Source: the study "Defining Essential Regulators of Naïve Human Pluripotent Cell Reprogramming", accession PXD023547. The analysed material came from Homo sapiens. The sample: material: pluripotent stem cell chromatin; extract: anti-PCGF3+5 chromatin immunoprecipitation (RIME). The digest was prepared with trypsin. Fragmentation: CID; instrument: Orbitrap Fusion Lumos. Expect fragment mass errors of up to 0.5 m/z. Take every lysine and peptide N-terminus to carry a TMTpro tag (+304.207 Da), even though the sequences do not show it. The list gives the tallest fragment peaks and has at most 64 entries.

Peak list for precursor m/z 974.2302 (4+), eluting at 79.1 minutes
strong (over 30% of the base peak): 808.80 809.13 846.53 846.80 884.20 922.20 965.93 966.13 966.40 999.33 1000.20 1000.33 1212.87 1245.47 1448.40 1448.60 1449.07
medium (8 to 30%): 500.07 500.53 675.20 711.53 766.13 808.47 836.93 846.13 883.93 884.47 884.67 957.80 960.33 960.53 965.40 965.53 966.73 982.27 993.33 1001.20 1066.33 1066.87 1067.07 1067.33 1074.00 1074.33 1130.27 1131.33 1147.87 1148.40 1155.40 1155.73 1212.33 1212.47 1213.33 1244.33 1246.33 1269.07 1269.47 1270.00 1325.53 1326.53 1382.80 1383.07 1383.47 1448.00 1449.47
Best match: ADN(+0.98)NFN(+0.98)KEQQNAFYEILNMPNLNEEQR
How sure: doubtful, 10%
Other possibilities: ADNN(+0.98)FN(+0.98)KEQQNAFYEILNMPNLNEEQR [doubtful, 10%]; ADN(+0.98)N(+0.98)FNKEQQNAFYEILNMPNLNEEQR [doubtful, 10%]; ADNNFN(+0.98)KEQQN(+0.98)AFYEILNMPNLNEEQR [doubtful, 10%]
Too few site-determining ions to place the modification firmly.
Neutral mass: 3892.892 Da
Labelled peaks (first sequence):
* 500.53 = y8++
* 675.20 = y5
* 884.47 = y7-H2O
* 957.80 = b11++
* 965.40 = b6-NH3
* 993.33 = b12++
* 999.33 = y8
* 1066.87 = b13++
* 1148.40 = b14++
* 1212.87 = b15++
* 1269.47 = b16++
* 1325.53 = b17++
* 1383.07 = b18++
* 1448.40 = b19++